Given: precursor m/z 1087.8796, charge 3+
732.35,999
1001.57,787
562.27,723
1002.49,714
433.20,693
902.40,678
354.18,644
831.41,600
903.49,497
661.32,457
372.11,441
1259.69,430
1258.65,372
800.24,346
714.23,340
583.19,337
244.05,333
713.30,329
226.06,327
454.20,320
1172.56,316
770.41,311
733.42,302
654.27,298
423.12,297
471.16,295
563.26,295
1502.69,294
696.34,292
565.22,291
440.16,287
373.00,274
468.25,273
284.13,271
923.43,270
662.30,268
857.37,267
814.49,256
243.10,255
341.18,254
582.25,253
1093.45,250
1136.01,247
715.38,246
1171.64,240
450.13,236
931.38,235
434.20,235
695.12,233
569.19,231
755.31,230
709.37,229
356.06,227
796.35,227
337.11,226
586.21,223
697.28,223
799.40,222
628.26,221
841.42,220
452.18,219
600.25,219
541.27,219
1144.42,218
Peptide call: ENQIDLSSFGAGANSVAVNESGIVAVAVEANTK [fairly high, 90%]
Mass error: +0.3 ppm
Intensity explained: 50%
Source protein: Hemolysin-type calcium-binding region (Tery_3467, Q10YW6)
Location: 77-109
Protein's organism: Trichodesmium erythraeum
Identified fragments: {"433.20": "y4", "562.27": "y5 +E", "661.32": "y6 +V", "732.35": "y7 +A", "831.41": "y8 +V", "902.40": "y9 +A", "1001.57": "y10 +V", "1171.64": "y12 +GI", "586.21": "y12 2+", "1258.65": "y13 +S", "244.05": "b2 +EN", "372.11": "b3 +Q", "243.10": "b4 2+ +I", "600.25": "b5 +D", "713.30": "b6 +L", "796.35": "b16 2+", "814.49": "y8-NH3", "226.06": "b2-H2O", "468.25": "b4-NH3", "582.25": "b5-H2O", "583.19": "b5-NH3", "696.34": "b6-NH3", "1144.42": "b11-H2O", "434.20": "y4 isotope", "563.26": "y5 isotope", "733.42": "y7 isotope", "903.49": "y9 isotope"}

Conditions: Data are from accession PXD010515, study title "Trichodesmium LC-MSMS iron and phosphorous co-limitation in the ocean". The sample originates from Trichodesmium erythraeum IMS101. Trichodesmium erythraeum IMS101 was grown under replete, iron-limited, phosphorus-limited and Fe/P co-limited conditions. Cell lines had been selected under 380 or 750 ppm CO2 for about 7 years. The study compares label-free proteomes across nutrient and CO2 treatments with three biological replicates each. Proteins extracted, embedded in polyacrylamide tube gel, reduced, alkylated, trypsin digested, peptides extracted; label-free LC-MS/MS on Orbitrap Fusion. The sample: strain: IMS101. Proteins were proteolysed with trypsin. Instrument used: Orbitrap Fusion. Fragment m/z values are accurate only to about 0.5.